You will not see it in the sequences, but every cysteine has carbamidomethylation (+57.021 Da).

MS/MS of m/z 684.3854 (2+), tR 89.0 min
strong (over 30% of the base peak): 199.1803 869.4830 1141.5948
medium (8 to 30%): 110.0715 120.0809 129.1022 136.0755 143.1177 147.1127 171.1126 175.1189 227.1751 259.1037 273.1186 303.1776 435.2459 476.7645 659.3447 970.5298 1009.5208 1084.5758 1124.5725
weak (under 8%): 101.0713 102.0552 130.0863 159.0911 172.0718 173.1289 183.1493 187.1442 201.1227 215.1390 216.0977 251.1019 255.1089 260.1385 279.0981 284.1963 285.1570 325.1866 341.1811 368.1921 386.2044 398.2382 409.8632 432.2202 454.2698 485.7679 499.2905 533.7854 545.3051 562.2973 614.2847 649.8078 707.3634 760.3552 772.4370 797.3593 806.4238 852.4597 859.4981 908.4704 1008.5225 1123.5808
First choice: LLGNTPLNLEQR
Est. probability: 99%
Also possible: nothing close
PTMs: none
Molecular formula: C59H102N18O19
Monoisotopic mass: 1366.7569 Da
Precursor mass error: -0.5 ppm
Cleavages seen: 10 of 11
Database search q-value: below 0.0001
Protein match: Adhesion G protein-coupled receptor E5 (Adgre5, Q9Z0M6)
Precursor neutral mass: 1366.756 Da
Ion assignments: {"869.4830": "y7", "1141.5948": "y10", "199.1803": "a2", "227.1751": "b2", "970.5298": "y8", "175.1189": "y1", "659.3447": "y5", "303.1776": "y2", "435.2459": "y7++", "143.1177": "internal LG-CO", "171.1126": "internal LG", "1124.5725": "y10-NH3", "476.7645": "y8-H2O++", "273.1186": "internal GNT", "1084.5758": "y9", "772.4370": "y6", "545.3051": "y4", "216.0977": "internal NT", "101.0713": "Imm-Q", "432.2202": "y3", "172.0718": "internal GN", "386.2044": "internal LGNT", "255.1089": "internal GNT-H2O", "284.1963": "b3", "1123.5808": "y10-H2O", "285.1570": "internal LGN", "499.2905": "b5", "533.7854": "y9-H2O++", "102.0552": "Imm-E", "485.7679": "y8++", "325.1866": "internal PLN", "398.2382": "b4", "562.2973": "y10-H2O++", "852.4597": "y7-NH3"}

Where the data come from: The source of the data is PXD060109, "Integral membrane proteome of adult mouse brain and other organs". The sample was sourced from Mus musculus. Conditions of this sample: genotype: wild type; material: bladder; extract: integral membrane fraction (carbonate-extracted); time: adult. The protease used was trypsin.